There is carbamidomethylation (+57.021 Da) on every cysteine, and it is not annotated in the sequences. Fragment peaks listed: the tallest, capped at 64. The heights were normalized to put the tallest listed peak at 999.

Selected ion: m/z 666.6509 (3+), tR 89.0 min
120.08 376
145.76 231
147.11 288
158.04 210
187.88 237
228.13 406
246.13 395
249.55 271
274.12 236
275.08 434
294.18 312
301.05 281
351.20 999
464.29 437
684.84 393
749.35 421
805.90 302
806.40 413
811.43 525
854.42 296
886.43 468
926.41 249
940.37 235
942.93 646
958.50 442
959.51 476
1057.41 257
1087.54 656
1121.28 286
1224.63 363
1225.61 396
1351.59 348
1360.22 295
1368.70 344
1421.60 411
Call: INCLEGSHEFFEAIGFK [99%]
Modified residues: only the fixed ones; Calculated monoisotopic mass: 1996.9353 Da; Precursor error: -2.2 ppm; Intensity explained: 63%; Bonds covered: 12 of 16; Protein's organism: Rattus norvegicus; Precursor neutral mass: 1996.931 Da; Order taken from the database: G6-H8, F11-A13
Identified fragments: 120.08 [imm F] | 147.11 [y1] | 228.13 [b2] | 246.13 [internal CL-CO] | 274.12 [internal CL] | 275.08 [internal NC] | 294.18 [y2] | 351.20 [y3] | 464.29 [y4] | 684.84 [y12(2+)] | 749.35 [y13(2+)] | 805.90 [y14(2+)] | 806.40 [y14(2+) 13C] | 811.43 [y7] | 926.41 [b16(2+)] | 942.93 [y16(2+)] | 958.50 [y8] | 959.51 [y8 13C] | 1087.54 [y9]

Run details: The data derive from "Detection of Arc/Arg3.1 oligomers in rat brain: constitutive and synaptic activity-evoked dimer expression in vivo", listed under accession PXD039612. The sample analysed here came from Rattus norvegicus. Cleaved with trypsin. Instrument used: Orbitrap Exploris 480. Fragmentation used: HCD.